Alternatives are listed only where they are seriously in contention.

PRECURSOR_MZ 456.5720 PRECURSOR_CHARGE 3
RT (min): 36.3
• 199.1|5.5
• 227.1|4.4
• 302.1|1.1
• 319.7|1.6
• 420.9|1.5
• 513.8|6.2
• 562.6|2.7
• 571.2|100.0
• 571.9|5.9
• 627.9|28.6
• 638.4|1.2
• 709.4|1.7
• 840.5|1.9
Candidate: IIDWMASEFKK
Probability: 99%
Alternative assignments: nothing close
Mods: none
Monoisotopic mass: 1366.6955 Da
Bond coverage: 6 of 10
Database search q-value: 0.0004
Measured neutral mass: 1366.694 Da
Order not fixed by the main ion series: S7-K11
Peak identities:
• 199.1|5.5 [a2]
• 227.1|4.4 [b2]
• 302.1|1.1 [?]
• 319.7|1.6 [?]
• 420.9|1.5 [?]
• 513.8|6.2 [y8^2+]
• 562.6|2.7 [?]
• 571.2|100.0 [y9^2+]
• 571.9|5.9 [?]
• 627.9|28.6 [y10^2+]
• 638.4|1.2 [y5]
• 709.4|1.7 [y6]
• 840.5|1.9 [y7]

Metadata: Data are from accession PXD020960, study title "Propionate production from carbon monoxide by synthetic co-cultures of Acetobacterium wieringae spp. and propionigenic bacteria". Species in the dataset: Acetobacterium wieringae and Anaerotignum neopropionicum DSM 3847. Sample details: strain: Acetobacterium wieringae strain JM + Anaerotignum neopropionicum DSM 3847; material: cell pellet; treatment: carbon monoxide with 20 mM acetate; medium: basal medium with 1 mM formate, 0.1 g/L yeast extract, 20 mM acetate, CO/N2/CO2 (50:30:20) headspace; time: day 15; extract: SDS lysate, in-gel trypsin digest; fraction: gel slice 2. Digestion: trypsin. The fragmentation method was CID, and the measurements were made on LTQ Orbitrap. Fragments were measured at unit resolution, so match them within 0.5 m/z.